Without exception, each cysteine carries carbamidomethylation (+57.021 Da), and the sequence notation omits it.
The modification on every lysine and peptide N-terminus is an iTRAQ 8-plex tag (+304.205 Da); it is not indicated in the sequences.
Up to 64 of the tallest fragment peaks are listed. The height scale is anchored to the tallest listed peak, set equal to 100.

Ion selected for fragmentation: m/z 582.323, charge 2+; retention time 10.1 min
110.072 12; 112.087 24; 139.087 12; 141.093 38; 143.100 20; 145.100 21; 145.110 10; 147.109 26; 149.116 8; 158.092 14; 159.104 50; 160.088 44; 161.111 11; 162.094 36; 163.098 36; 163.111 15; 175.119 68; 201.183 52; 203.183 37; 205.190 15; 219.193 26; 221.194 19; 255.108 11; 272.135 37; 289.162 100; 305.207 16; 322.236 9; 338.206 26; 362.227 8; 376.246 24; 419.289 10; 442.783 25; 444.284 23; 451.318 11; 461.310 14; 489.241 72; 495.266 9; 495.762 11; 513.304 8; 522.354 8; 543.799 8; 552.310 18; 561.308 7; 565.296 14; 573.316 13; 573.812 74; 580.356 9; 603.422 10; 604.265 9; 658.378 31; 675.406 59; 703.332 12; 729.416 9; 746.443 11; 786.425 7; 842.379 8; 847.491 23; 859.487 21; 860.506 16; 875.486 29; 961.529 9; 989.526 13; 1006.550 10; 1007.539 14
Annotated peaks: 289.162: y2, 573.812: prec-NH3^2+, 489.241: y4, 175.119: y1, 675.406: b3, 272.135: y2-NH3, 658.378: b3-NH3, 875.486: b5, 112.087: immonium R-NH3, 847.491: a5, 158.092: y1-NH3, 461.310: b1, 989.526: b6, 573.316: prec-H2O^2+, 703.332: y6, 746.443: b4, 604.265: y5, 961.529: a6, 495.266: b6^2+, 729.416: b4-NH3
Leading candidate: RVDAENR
ID confidence: firm, 99%
Next best: nothing close
Calculated mass: 1162.6361 Da
Intensity explained: 43%
Bond coverage: 6 of 6
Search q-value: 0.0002
Source protein: Prelamin-A/C (LMNA, P02545)
Position in protein: 190-196
Precursor neutral mass: 1162.631 Da

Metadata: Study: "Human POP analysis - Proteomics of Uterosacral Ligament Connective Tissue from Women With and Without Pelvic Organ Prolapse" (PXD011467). The sample was prepared from Homo sapiens. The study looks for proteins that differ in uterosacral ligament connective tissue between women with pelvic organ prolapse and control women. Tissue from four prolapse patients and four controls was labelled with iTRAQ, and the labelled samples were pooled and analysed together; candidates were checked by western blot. Tissue ground in liquid nitrogen, extracted in SDS/DTT/Tris buffer at 95 °C with sonication, tryptic digestion, iTRAQ labelling, LC-MS/MS on a Q Exactive. The peptides result from digestion with trypsin. Instrument for these spectra: Q Exactive.